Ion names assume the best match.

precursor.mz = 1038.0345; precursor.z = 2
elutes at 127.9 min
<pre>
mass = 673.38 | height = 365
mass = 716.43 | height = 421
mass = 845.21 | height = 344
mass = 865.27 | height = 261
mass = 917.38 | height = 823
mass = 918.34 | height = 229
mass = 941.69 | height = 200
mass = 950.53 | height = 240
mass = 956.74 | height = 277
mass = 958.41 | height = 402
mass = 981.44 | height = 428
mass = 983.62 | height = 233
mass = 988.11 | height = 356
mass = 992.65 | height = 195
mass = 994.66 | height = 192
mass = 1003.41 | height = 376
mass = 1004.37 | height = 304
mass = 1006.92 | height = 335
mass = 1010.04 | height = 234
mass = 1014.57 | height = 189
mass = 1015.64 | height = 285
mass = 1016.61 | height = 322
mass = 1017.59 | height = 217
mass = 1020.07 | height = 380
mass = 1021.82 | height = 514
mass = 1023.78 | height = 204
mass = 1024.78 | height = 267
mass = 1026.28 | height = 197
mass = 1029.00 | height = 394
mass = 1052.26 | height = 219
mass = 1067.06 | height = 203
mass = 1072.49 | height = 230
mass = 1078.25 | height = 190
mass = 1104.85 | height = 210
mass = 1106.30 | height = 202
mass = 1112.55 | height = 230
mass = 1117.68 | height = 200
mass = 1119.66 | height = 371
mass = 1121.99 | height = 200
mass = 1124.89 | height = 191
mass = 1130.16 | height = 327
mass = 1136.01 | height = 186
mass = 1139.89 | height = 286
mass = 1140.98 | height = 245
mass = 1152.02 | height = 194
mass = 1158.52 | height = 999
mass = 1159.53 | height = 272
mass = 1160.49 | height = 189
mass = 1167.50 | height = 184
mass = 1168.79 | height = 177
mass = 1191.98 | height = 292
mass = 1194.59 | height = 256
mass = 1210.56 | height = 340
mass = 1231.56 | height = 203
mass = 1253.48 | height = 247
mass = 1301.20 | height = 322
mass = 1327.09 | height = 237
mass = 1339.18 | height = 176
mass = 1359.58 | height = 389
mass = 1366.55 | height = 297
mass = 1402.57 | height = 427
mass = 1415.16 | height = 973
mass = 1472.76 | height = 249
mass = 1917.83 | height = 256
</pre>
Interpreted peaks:
1158.52,y9+
917.38,b7+
1402.57,y11+
716.43,y5+
958.41,y7+
1029.00,prec-H2O++
1359.58,b11+
673.38,b5+
845.21,y6+
1159.53,y9+ isotope
1472.76,b12+
918.34,b7+ isotope
Peptide: (tmt)-GLGTDEDSLIEIIC(nem)SR [0.90]
Modifications: a TMT 6/10/11-plex tag on the N-terminus and N-ethylmaleimide on C14 | Calculated monoisotopic mass: 2074.0455 Da | Mass error: +4.3 ppm | Matched intensity: 27% | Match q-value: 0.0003 | Protein match: Annexin A2 (Anxa2, P07356) | Taxon: Mus musculus | Precursor neutral mass: 2074.054 Da | Order not fixed by the main ion series: G1-D5, E6-D7, S8-L9, I13-R16

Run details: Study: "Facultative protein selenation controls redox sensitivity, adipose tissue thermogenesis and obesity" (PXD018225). The sample was prepared from Mus musculus. Digestion was done with trypsin. Acquired on LTQ Orbitrap Velos with CID. The fragment scans are low resolution (about ±0.5 m/z).